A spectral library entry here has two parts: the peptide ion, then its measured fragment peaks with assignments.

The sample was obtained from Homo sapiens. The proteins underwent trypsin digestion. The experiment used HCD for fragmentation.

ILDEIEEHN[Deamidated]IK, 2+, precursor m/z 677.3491
120.081 -> I=6
127.087 -> I=3
129.102 -> I=14 = y1-H2O
130.086 -> I=11 = y1-NH3
136.076 -> I=5
147.113 -> I=27 = y1
158.092 -> I=5
175.119 -> I=27
183.113 -> I=4
199.181 -> I=100 = a2
201.123 -> I=8 = internal-LD-CO
204.134 -> I=5
215.139 -> I=6 = internal-EI-CO
221.129 -> I=2
227.175 -> I=26 = b2
229.118 -> I=16 = internal-LD
243.134 -> I=6 = internal-EI
245.077 -> I=20 = internal-DE
252.109 -> I=4
253.093 -> I=20 = internal-HN[Deamidated]
259.092 -> I=3 = internal-EE
260.197 -> I=24 = y2
261.156 -> I=5
267.109 -> I=5 = internal-EH
271.176 -> I=5
274.120 -> I=3
288.203 -> I=32
301.187 -> I=9
330.166 -> I=4
340.149 -> I=3 = internal-LDE-H2O
342.202 -> I=20 = b3
348.167 -> I=4
358.161 -> I=26 = internal-LDE
364.125 -> I=7 = internal-EHN[Deamidated]-H2O
366.177 -> I=9 = internal-HN[Deamidated]I
368.157 -> I=4
372.177 -> I=3 = internal-EIE
374.241 -> I=2
375.224 -> I=10 = y3
378.140 -> I=3 = internal-EEH-H2O
382.135 -> I=13 = internal-EHN[Deamidated]
389.146 -> I=5
396.151 -> I=5 = internal-EEH
400.218 -> I=3
408.224 -> I=3
420.223 -> I=3
443.249 -> I=6 = a4
449.212 -> I=2
465.245 -> I=3
471.244 -> I=13 = b4
487.202 -> I=6 = internal-DEIE
493.167 -> I=12
494.271 -> I=5 = y4-H2O
495.220 -> I=5 = internal-EHN[Deamidated]I
497.746 -> I=3 = y8-H2O++
509.236 -> I=3 = internal-IEEH
511.177 -> I=22 = internal-EEHN[Deamidated]
512.282 -> I=36 = y4
531.288 -> I=3
564.264 -> I=4 = y9++
596.268 -> I=3
606.250 -> I=3
616.249 -> I=3
616.299 -> I=4
620.806 -> I=4 = y10++
623.314 -> I=5 = y5-H2O
624.262 -> I=22
628.341 -> I=29
632.379 -> I=5
638.279 -> I=3
641.325 -> I=21 = y5
725.308 -> I=5
729.329 -> I=2
735.294 -> I=6
737.347 -> I=6
752.359 -> I=9 = y6-H2O
753.305 -> I=18
769.383 -> I=4
770.368 -> I=29 = y6
791.405 -> I=10
806.451 -> I=3
838.397 -> I=3
850.320 -> I=4
864.419 -> I=3
866.385 -> I=5
868.331 -> I=42
883.452 -> I=26 = y7
922.441 -> I=4
953.421 -> I=5
963.405 -> I=3
981.416 -> I=25
994.484 -> I=6 = y8-H2O
1012.494 -> I=14 = y8
1033.474 -> I=3
1094.497 -> I=9 = b9
1109.512 -> I=6 = y9-H2O
1110.502 -> I=4 = y9-NH3
1126.538 -> I=4
1127.522 -> I=46 = y9
1240.605 -> I=16 = y10
Estimated confidence: confident

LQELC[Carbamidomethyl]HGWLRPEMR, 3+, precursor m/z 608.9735
129.103 -> I=4
131.118 -> I=16
136.076 -> I=12
143.118 -> I=6
171.113 -> I=2
175.119 -> I=8 = y1
185.165 -> I=26
197.128 -> I=1
207.113 -> I=3
208.098 -> I=4
213.160 -> I=10
215.102 -> I=3
217.081 -> I=2
225.123 -> I=12 = b2-NH3
235.107 -> I=2
239.093 -> I=4
240.133 -> I=4
242.150 -> I=25 = b2
258.107 -> I=3 = internal-QE
262.151 -> I=3
299.061 -> I=3
306.159 -> I=25 = y2
308.159 -> I=2
314.170 -> I=4
314.207 -> I=2
318.130 -> I=1
334.176 -> I=5
354.165 -> I=1 = b3-NH3
355.070 -> I=19
371.193 -> I=10 = b3
373.080 -> I=3
375.235 -> I=3
400.224 -> I=2
405.214 -> I=2
415.034 -> I=1
431.235 -> I=1
464.272 -> I=3
485.574 -> I=2 = y11+++
488.322 -> I=5
494.258 -> I=5
497.208 -> I=2
522.589 -> I=5
522.774 -> I=13 = y8++
528.591 -> I=2 = y12+++
529.260 -> I=2
532.255 -> I=7 = y4
543.790 -> I=1
544.303 -> I=1
559.602 -> I=3
559.934 -> I=4
565.274 -> I=14
565.603 -> I=40
571.276 -> I=6 = y13+++
583.295 -> I=2
591.303 -> I=19 = y9++
597.295 -> I=16
600.339 -> I=5
602.330 -> I=1
603.307 -> I=1
615.355 -> I=1
617.365 -> I=7
630.840 -> I=10
662.807 -> I=2 = y10-NH3++
663.308 -> I=3 = y10-NH3++ isotope
671.319 -> I=36 = y10++
688.396 -> I=8
695.322 -> I=1
695.836 -> I=1
702.387 -> I=2
712.370 -> I=17
719.849 -> I=2
727.861 -> I=37 = y11++
727.989 -> I=1
744.363 -> I=1
747.888 -> I=11
760.379 -> I=3 = b12++
762.360 -> I=1
783.375 -> I=13 = y12-H2O++
789.446 -> I=13
792.382 -> I=100 = y12++
799.442 -> I=29
829.419 -> I=14
839.393 -> I=2
847.400 -> I=1 = y13-H2O++
847.900 -> I=15 = y13-NH3++
856.413 -> I=17 = y13++
861.895 -> I=1
862.399 -> I=2
904.471 -> I=10
927.531 -> I=6
987.520 -> I=4 = y7
988.509 -> I=3
1005.521 -> I=54
1027.517 -> I=3 = y8-NH3
1036.475 -> I=2
1052.516 -> I=2
1057.583 -> I=1
1104.581 -> I=1
1149.561 -> I=3
1278.597 -> I=4
Estimated confidence: confident

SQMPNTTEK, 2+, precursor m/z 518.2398
129.102 -> I=2 = y1-H2O
130.086 -> I=2 = y1-NH3
147.112 -> I=2 = y1
149.044 -> I=15
164.033 -> I=4
167.055 -> I=9
167.081 -> I=1
181.060 -> I=17
188.102 -> I=1 = a2
198.086 -> I=3 = b2-H2O
199.071 -> I=7 = b2-NH3
212.102 -> I=3
213.085 -> I=1
216.097 -> I=53 = b2
221.083 -> I=5
223.063 -> I=3
225.042 -> I=2
235.118 -> I=1
239.094 -> I=5
254.112 -> I=1
258.143 -> I=2 = y2-H2O
276.154 -> I=1 = y2
281.050 -> I=33
283.029 -> I=4
295.139 -> I=1 = internal-PNT-H2O
299.060 -> I=100
313.149 -> I=3 = internal-PNT
326.963 -> I=2
341.016 -> I=4
344.975 -> I=24
345.175 -> I=4 = y6++
347.136 -> I=3 = b3
355.068 -> I=1
359.027 -> I=13
373.207 -> I=3
377.202 -> I=4 = y3
379.170 -> I=1
396.186 -> I=2
407.164 -> I=2
415.035 -> I=15
478.247 -> I=5 = y4
506.233 -> I=2
525.227 -> I=2
543.239 -> I=3 = internal-PNTTE
561.251 -> I=1
575.263 -> I=3 = y5-NH3
592.291 -> I=4 = y5
593.276 -> I=1
632.278 -> I=2
650.282 -> I=3
656.272 -> I=1
671.336 -> I=3 = y6-H2O
672.329 -> I=4
674.282 -> I=1
689.343 -> I=50 = y6
787.362 -> I=1
802.377 -> I=3 = y7-H2O
803.368 -> I=1
820.383 -> I=21 = y7
931.420 -> I=2 = y8-NH3
Estimated confidence: confident